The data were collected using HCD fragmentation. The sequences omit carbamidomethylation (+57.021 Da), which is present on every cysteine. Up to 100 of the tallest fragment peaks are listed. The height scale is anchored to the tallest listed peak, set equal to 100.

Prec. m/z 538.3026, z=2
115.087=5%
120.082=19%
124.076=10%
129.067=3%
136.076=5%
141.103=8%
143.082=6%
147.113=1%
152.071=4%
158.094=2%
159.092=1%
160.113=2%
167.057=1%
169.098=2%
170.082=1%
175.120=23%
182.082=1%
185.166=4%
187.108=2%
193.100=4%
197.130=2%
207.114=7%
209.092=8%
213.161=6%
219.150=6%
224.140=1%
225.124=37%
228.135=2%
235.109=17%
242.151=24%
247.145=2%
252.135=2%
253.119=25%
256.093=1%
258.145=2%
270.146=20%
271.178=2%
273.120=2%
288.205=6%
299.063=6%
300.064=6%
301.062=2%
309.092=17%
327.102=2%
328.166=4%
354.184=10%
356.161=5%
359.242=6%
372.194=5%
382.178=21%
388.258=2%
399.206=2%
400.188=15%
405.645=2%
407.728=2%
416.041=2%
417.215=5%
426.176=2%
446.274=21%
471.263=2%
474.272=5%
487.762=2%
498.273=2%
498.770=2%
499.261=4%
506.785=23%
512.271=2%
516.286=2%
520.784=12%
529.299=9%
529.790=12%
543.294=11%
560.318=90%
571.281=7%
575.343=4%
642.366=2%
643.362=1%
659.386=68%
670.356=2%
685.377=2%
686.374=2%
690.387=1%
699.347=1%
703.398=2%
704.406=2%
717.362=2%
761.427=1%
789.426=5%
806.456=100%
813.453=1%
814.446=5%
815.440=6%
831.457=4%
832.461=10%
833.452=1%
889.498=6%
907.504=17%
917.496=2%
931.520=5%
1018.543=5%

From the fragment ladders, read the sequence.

From precursor m/z 538.3026 and charge 2+, the neutral mass comes to 1074.591 Da.

y series, C-terminal end first, starting from the mass of water plus a proton (19.018):
y1 175.120: +156.102 = R
y2 288.205: +113.085 = L/I
y3 359.242: +71.037 = A
y4 446.274: +87.032 = S
y5 560.318: +114.044 = N
y6 659.386: +99.068 = V
y7 806.456: +147.070 = F
y8 907.504: +101.048 = T
Delta mass, final y ion to intact peptide (MH+): 168.09 = a gap (could be A + P, in either order)

The b ions, taken from the N-terminus, build up from a proton (1.007):
b2 169.098: +168.091 = a gap (could be A + P, in either order)
b3 270.146: +101.048 = T
b4 417.215: +147.069 = F
b5 516.286: +99.071 = V
b7 717.362: +201.076 = a gap (could be N + S, in either order)
From the last b ion to the whole peptide (MH+ - H2O): 340.23 = a gap (residues unknown)

Partial sequence: [gap 168.091]TFVNSALR. Any L could be I.

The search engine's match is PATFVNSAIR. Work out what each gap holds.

168.091 = PA (calculated 168.090)
Peptide mass: 1074.582 Da (calculated).

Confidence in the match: 99%
Peak labels:
ion	m/z
y1	175.120
y2	288.205
y3	359.242
y4	446.274
y5	560.318
y6	659.386
y7	806.456
y8	907.504
b2	169.098
b3	270.146
b4	417.215
b5	516.286
b7	717.362
y1-NH3	158.094
y2-NH3	271.178
y5-NH3	543.294
y6-NH3	642.366
y7-NH3	789.426
y8-H2O	889.498
b3-H2O	252.135
b4-H2O	399.206
b5-H2O	498.273
b7-H2O	699.347
a2	141.103
a3	242.151
parent-H2O++	529.299
parent-NH3++	529.790
int. FV-CO	219.150
int. FV	247.145
int. NSA	273.120
immonium F	120.082